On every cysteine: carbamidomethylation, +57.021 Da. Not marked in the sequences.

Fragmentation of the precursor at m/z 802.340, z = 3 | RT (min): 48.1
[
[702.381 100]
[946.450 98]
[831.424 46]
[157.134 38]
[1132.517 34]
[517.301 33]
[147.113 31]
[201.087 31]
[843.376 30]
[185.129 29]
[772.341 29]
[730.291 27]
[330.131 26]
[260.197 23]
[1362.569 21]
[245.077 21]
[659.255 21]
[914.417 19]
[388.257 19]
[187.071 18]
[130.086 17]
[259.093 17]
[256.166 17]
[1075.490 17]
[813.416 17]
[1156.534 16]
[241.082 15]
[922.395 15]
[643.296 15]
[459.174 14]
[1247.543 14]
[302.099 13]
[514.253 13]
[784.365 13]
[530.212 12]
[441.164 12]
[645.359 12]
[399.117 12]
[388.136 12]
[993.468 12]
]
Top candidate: AIAEEEEAAEDDGEDEGQEQIK
ID confidence: confident
Other contenders: -
PTMs: none
Monoisotopic mass: 2404.0038 Da
Explained intensity: 86%
Backbone bonds with an ion: 19 of 21
Source protein: DEAD/DEAH box helicase domain-containing protein (TGME49_294350, A0A125YTI6)
Precursor neutral mass: 2403.998 Da
Order taken from the database: A1-I2
What each peak is: y1-NH3 = 130.086, y1 = 147.113, a2 = 157.134, b2 = 185.129, GE internal = 187.071, AE internal = 201.087, EE-H2O internal = 241.082, ED internal = 245.077, b3 = 256.166, EE internal = 259.093, y2 = 260.197, DGE internal = 302.099, AEE internal = 330.131, EEE internal = 388.136, y3 = 388.257, AEEE internal = 459.174, b5 = 514.253, y4 = 517.301, b6 = 643.296, y5 = 645.359, y6 = 702.381, b7 = 772.341, y7-H2O = 813.416, y7 = 831.424, b8 = 843.376, b9 = 914.417, y8 = 946.450, y9 = 1075.490, y10 = 1132.517, y11 = 1247.543, y12 = 1362.569

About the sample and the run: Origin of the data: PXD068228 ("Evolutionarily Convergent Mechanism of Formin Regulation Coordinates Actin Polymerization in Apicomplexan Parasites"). The sample was sourced from Toxoplasma gondii ME49. Sample conditions: strain: ME49; extract: in-gel tryptic digest. Digest: trypsin. Instrument: Orbitrap Eclipse.